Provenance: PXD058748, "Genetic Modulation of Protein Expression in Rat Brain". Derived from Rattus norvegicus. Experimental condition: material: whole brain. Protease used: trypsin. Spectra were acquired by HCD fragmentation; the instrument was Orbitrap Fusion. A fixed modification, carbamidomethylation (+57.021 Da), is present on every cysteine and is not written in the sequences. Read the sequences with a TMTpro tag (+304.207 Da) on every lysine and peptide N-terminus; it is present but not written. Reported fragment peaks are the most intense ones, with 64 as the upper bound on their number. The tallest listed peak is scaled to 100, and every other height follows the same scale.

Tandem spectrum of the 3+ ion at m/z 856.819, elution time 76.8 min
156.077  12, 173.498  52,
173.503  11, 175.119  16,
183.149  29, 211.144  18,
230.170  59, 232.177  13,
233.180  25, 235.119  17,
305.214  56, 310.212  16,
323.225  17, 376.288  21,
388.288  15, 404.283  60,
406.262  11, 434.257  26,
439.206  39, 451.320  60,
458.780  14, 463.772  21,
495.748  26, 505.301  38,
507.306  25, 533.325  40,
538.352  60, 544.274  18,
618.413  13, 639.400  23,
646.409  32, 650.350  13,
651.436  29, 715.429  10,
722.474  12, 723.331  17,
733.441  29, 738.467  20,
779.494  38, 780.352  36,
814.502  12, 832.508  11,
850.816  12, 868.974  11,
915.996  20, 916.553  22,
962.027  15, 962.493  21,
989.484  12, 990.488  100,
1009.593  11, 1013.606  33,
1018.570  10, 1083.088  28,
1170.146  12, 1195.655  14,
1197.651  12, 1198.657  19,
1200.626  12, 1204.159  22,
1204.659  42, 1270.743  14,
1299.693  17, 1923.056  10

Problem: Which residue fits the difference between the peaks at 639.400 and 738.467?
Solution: For a gap of 99.067, the match is valine (V), with residue mass 99.068.

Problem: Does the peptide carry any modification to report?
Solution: No modification to report.

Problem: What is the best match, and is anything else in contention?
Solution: VELSVSGQNLLDRDVTSK (near certain, 99%)

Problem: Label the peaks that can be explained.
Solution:
451.320: y1
538.352: y2
639.400: y3
738.467: y4
1009.593: y6
505.301: y6(2+)
868.974: y13(2+)
1923.056: y15
962.027: y15(2+)
1018.570: y16(2+)
1083.088: y17(2+)
404.283: b1
533.325: b2
646.409: b3
733.441: b4
832.508: b5
915.996: b14(2+)
715.429: b4-H2O
814.502: b5-H2O
376.288: a1
618.413: a3
850.816: p-H2O(3+)
305.214: tag ion

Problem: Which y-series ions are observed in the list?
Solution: y1, y2, y3, y4, y6, y13, y15, y16 and y17.

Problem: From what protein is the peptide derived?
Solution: Copine-2 (Cpne2, F1M1L9), residues 26 to 43 (not unique: other genes encoding it, 1).

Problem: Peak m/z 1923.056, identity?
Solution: m/z 1923.056 = y15; the last 15 residues (SVSGQNLLDRDVTSK), charge 1+.

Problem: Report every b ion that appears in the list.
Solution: b1, b2, b3, b4, b5 and b14.